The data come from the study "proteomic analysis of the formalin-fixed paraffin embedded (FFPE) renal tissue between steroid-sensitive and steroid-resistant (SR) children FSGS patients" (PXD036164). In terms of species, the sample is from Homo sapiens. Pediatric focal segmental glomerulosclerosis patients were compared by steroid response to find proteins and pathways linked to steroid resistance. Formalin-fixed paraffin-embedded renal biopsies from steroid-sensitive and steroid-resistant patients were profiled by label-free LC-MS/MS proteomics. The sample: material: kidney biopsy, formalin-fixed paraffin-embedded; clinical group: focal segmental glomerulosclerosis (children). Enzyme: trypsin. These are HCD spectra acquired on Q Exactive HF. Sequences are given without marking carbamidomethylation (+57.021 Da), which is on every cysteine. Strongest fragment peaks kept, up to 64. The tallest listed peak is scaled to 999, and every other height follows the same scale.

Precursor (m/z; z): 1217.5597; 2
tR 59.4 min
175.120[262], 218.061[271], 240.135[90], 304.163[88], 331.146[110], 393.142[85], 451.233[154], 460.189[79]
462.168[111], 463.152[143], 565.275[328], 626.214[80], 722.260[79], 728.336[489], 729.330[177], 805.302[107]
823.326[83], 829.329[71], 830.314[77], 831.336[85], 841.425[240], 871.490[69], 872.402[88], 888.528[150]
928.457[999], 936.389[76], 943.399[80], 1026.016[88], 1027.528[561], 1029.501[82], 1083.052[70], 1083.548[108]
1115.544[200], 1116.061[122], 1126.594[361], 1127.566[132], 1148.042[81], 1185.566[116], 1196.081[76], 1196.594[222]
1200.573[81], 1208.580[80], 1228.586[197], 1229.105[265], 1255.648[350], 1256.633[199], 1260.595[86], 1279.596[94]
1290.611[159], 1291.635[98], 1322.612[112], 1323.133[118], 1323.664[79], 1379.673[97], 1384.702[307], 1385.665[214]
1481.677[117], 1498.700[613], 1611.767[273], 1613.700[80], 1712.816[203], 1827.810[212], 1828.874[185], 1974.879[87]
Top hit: GCIEM(ox)DTLNEEVVSLYNFER
How sure: very high
PTMs: oxidation on M5
Formula: C103H160N26O38S2
Calculated monoisotopic mass: 2433.0828 Da
Precursor mass error: +9.0 ppm
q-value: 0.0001
Taxon: Homo sapiens
Residues the ladder does not order: G1-C2, M5-D6, T7-L8, N9-E10
Peak annotations: y1 at 175.120 | b2 at 218.061 | y2 at 304.163 | b3 at 331.146 | y3 at 451.233 | b4 at 460.189 | y4 at 565.275 | b6 at 722.260 | y5 at 728.336 | y6 at 841.425 | y7 at 928.457 | b8 at 936.389 | y8 at 1027.528 | y9 at 1126.594 | y10 at 1255.648